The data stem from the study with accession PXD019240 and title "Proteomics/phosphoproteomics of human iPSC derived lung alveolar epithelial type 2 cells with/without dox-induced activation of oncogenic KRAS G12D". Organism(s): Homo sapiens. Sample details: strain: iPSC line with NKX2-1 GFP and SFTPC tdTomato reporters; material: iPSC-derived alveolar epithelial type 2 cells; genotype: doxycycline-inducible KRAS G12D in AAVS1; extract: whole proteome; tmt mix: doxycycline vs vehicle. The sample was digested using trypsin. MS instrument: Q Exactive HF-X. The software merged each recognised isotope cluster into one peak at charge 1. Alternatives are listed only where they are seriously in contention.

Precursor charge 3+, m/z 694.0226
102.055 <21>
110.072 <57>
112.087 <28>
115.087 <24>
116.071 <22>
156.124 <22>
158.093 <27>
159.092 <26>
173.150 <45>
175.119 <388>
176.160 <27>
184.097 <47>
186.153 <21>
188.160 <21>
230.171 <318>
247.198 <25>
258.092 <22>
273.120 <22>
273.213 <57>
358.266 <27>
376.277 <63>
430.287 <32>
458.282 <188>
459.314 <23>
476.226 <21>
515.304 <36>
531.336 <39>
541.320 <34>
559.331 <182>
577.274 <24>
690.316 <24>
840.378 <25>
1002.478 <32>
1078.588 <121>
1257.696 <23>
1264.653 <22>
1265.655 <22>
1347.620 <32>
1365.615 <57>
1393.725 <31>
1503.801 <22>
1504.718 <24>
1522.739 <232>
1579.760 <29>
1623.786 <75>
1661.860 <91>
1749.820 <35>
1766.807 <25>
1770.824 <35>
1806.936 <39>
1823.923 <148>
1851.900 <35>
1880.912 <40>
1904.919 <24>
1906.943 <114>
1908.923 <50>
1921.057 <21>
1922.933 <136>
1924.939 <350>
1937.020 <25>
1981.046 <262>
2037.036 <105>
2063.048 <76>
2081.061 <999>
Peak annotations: {"102.055": "imm(E)", "112.087": "imm(R-NH3)", "158.093": "y1-NH3", "159.092": "imm(W)", "175.119": "y1", "230.171": "intact tag", "273.120": "y2-NH3", "430.287": "a1", "458.282": "b1", "476.226": "y3", "531.336": "a2", "541.320": "b2-H2O", "559.331": "b2", "577.274": "y4", "1002.478": "b6", "1078.588": "y7", "1264.653": "y9", "1265.655": "y9 iso1", "1503.801": "b9", "1504.718": "y11-NH3"}
Peptide: [TMT6plex]-K[Succinyl]TPC[Carbamidomethyl]GEGSK[TMT6plex]TWDR - 90%
Mods: a TMT 6/10/11-plex tag on the N-terminus, succinylation on K1, carbamidomethylation on C4 and a TMT 6/10/11-plex tag on K9 | Molecular formula: C83[13C]8H144N22[15N]2O29S | Monoisotopic mass: 2079.0461 Da | Precursor mass error: -0.1 ppm | Matched intensity: 30% | Cleavages seen: 7 of 12 | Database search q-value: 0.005 | From protein: Small ribosomal subunit protein uS10 (RPS20, P60866) | Residues: 67-79 | Observed mass: 2079.046 Da